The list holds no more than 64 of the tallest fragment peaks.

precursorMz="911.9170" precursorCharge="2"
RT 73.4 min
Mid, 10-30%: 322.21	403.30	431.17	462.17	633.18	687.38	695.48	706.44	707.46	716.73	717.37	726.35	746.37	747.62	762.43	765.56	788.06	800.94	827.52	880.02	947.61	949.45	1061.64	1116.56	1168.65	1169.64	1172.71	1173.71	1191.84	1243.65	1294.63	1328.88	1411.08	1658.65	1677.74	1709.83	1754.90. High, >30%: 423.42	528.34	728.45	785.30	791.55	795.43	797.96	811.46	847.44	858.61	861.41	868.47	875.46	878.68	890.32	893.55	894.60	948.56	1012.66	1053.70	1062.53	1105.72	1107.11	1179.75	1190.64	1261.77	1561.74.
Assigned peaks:
  746.37 y6
  861.41 y7
  948.56 y8
  1061.64 y9
  1190.64 y10
  1261.77 y11
  797.96 y14^2
  1709.83 y15
  633.18 b6
  762.43 b7
  875.46 b8
  728.45 y6-H2O
  1172.71 y10-H2O
  1243.65 y11-H2O
  949.45 y8 M+1
  1173.71 y10-H2O M+1
  1191.84 y10 M+1
Leading candidate: IDGEM[Oxidation]AELSDDIELEK, 99%
PTMs: oxidation on M5; Calculated mass: 1821.8190 Da; Precursor mass error: +0.3 ppm; Bond coverage: 8 of 15; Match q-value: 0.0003; Source protein: UvrABC system protein A (uvrA, O34863); Protein positions: 181-196; Species: Bacillus subtilis; Residues whose order the peaks leave open: G3-M5, D11-K16

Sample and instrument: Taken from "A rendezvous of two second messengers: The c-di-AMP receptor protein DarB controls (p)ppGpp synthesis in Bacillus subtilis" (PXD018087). Organism: Bacillus subtilis subsp. subtilis str. 168. Conditions of this sample: strain: 168; material: affinity pull-down eluate; extract: SDS-PAGE gel band, in-gel trypsin digest. Peptides were generated by digestion with trypsin. The peptide ions were fragmented by CID. The fragment scans are low resolution (about ±0.5 m/z).